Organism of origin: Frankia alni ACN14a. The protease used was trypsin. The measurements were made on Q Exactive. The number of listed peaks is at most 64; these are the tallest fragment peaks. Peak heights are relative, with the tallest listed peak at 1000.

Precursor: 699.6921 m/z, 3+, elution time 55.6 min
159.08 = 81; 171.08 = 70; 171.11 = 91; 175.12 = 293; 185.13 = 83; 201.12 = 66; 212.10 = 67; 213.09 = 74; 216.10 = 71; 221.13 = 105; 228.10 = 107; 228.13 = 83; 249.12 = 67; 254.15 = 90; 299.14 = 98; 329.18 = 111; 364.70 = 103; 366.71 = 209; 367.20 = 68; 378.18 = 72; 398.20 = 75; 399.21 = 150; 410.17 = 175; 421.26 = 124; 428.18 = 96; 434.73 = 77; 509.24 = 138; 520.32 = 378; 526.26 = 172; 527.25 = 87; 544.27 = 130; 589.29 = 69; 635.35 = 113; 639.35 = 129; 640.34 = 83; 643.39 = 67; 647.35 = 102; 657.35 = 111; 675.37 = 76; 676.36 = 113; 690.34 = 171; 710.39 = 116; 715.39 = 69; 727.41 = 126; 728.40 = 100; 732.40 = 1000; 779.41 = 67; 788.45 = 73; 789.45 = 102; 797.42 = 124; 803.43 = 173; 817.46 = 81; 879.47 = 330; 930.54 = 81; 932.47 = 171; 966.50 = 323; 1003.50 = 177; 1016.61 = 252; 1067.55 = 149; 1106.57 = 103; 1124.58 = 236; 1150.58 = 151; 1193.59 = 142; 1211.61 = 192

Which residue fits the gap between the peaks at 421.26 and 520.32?
The gap equals 99.06 and corresponds to valine (V), which has a residue mass of 99.07.

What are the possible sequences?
{"QSGATVLASASGTSFPDVFVR": "secure"}

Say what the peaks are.
732.40: y6 | 520.32: y4 | 879.47: y7 | 966.50: y8 | 175.12: y1 | 1124.58: y10 | 366.71: y6²⁺ | 1211.61: y11 | 526.26: b6-H2O | 1067.55: y9 | 1193.59: y11-H2O | 544.27: b6 | 639.35: b7-H2O | 421.26: y3 | 797.42: b9-H2O | 710.39: b8-H2O | 635.35: y5 | 329.18: GATV internal | 657.35: b7 | 1106.57: y10-H2O | 428.18: b5-NH3 | 527.25: b6-NH3 | 185.13: LA internal | 159.08: AS internal | 213.09: PD internal | 216.10: b2 | 201.12: TV internal
Likely co-fragmented peptide: FTFAELTDEVAR (2+, m/z 699.85): 249.12: b2 | 589.29: y5 | 690.34: y6 | 803.43: y7 | 932.47: y8 | 1003.50: y9 | 1150.58: y10